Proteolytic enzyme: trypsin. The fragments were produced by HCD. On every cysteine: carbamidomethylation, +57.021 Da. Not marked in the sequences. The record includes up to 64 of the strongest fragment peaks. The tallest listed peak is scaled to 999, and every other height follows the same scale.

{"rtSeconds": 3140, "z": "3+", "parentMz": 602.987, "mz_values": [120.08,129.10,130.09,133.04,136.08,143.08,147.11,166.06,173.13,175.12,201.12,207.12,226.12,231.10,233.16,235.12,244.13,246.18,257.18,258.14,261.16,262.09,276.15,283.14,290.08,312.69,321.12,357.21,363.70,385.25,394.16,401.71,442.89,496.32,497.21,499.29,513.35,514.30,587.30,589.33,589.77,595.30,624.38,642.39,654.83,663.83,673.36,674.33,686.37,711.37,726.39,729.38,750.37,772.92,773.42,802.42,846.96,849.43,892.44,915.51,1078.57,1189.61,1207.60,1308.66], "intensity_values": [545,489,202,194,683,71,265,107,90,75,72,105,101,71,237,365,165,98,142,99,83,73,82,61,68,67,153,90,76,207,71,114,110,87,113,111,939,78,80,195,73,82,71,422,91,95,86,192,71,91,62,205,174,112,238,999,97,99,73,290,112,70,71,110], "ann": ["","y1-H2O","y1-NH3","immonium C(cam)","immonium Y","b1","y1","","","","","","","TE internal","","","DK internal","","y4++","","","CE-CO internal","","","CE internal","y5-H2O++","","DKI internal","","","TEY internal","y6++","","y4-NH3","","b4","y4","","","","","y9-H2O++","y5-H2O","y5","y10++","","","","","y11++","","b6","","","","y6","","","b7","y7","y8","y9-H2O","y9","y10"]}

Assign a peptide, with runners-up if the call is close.
[Carbamyl]-VDKITEYLCEPLRK
Assignment confidence: near certain, 99%

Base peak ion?
Identity of m/z 802.42: y6 - the last 6 residues (CEPLRK), charge 1+.

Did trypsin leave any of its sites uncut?
After K3 and R13; 2 in total.

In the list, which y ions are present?
y1, y4, y5, y6, y7, y8, y9, y10 and y11.

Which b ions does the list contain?
b1, b4, b6 and b7.